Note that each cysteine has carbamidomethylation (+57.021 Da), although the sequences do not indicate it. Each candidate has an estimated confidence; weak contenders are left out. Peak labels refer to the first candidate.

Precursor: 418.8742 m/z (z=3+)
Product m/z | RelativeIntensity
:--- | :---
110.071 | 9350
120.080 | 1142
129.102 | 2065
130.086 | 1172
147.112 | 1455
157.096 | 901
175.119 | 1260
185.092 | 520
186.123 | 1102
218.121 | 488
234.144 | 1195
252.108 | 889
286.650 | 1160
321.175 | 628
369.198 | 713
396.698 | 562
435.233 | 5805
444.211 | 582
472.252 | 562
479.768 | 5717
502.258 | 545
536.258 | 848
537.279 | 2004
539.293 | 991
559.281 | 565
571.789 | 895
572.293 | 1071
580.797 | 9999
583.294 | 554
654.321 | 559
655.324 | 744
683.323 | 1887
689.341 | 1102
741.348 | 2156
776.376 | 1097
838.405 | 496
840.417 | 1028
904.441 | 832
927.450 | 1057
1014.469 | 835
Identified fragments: 175.119 y1 +R; 435.233 y3 +PY; 218.121 y3++; 572.293 y4 +H; 286.650 y4++; 776.376 y6 +GF; 904.441 y7 +Q; 502.258 y8++ +V; 559.281 y9++ +N; 252.108 b2 +HN; 536.258 b5 +VQG; 683.323 b6 +F; 444.211 y7-NH3++; 110.071 Imm-H; 120.080 Imm-F
Potential peptides:
- HNVQGFHPYR [0.99]
Formula: C57H79N19O14; Monoisotopic mass: 1253.6054 Da; Error: -3.7 ppm; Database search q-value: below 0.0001; Protein: DAZ-associated protein 1 (DAZAP1, Q96EP5); Residues: 397-406; Taxon: Homo sapiens; Observed mass: 1253.601 Da; Cleavage: one end was not made by the enzyme; Residues the ladder does not order: P8-Y9

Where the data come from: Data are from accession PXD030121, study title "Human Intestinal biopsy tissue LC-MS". Derived from Homo sapiens. Sample details: material: colon biopsy tissue; clinical group: severe ulcerative colitis; treatment: none (no infliximab history). enzyme=trypsin. Mass spectrometer Orbitrap Exploris 480, fragmentation HCD.